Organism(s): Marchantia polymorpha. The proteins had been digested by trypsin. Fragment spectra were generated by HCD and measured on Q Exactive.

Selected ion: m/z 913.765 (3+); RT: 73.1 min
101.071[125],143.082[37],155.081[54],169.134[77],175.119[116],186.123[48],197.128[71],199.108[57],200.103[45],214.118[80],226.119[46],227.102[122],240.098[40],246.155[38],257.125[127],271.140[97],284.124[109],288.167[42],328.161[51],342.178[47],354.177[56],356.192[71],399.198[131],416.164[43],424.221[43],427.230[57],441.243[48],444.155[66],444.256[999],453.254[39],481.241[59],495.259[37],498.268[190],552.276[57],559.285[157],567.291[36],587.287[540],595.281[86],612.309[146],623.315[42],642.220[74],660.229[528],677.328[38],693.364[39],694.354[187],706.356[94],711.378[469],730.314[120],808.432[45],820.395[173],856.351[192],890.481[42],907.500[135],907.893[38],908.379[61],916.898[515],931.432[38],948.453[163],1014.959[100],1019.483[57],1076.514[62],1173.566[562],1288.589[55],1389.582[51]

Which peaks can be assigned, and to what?
- 175.119: y1 +R
- 246.155: y2 +A
- 444.256: y4 +PT
- 559.285: y5 +D
- 706.356: y6 +F
- 820.395: y7 +N
- 948.453: y8 +Q
- 1019.483: y9 +A
- 1076.514: y10 +G
- 1173.566: y11 +P
- 587.287: y11^2+
- 1288.589: y12 +D
- 916.898: y17^2+
- 1014.959: y19^2+ +PV
- 143.082: b2 +AA
- 271.140: b3 +Q
- 399.198: b4 +Q
- 498.268: b5 +V
- 612.309: b6 +N
- 711.378: b7 +V
- 808.432: b8 +P
- 907.500: b9 +V
- 427.230: y4-NH3
- 214.118: y4-NH3^2+
- 931.432: y8-NH3
- 907.893: y17-H2O^2+
- 908.379: y17-NH3^2+
- 481.241: b5-NH3
- 595.281: b6-NH3
- 693.364: b7-H2O
- 694.354: b7-NH3
- 890.481: b9-NH3
- 155.081: internal PG
- 169.134: internal VP-CO
- 197.128: internal VP
- 199.108: internal PT
- 200.103: internal AQ
- 226.119: internal PGA
- 227.102: internal PE
- 257.125: internal QQ
- 284.124: internal PEG
- 328.161: internal AQQ
- 342.178: internal QVN
- 354.177: internal PGAQ
- 356.192: internal QQV
- 441.243: internal QVNV
- 444.155: internal PEGC(cam)
- 660.229: internal PEGC(cam)TD
- 101.071: imm(Q)

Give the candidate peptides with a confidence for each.
AAQQVNVPVPEGC(cam)TDPGAQNFDPTAR
Match confidence: 0.99

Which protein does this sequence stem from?
Ribulose bisphosphate carboxylase/oxygenase activase, chloroplastic (AXG93_3242s1460, A0A176WIP6), residues 441 to 466.

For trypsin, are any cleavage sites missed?
Zero missed sites.

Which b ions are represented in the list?
b2, b3, b4, b5, b6, b7, b8 and b9.

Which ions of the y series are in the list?
y1, y2, y4, y5, y6, y7, y8, y9, y10, y11, y12, y17 and y19.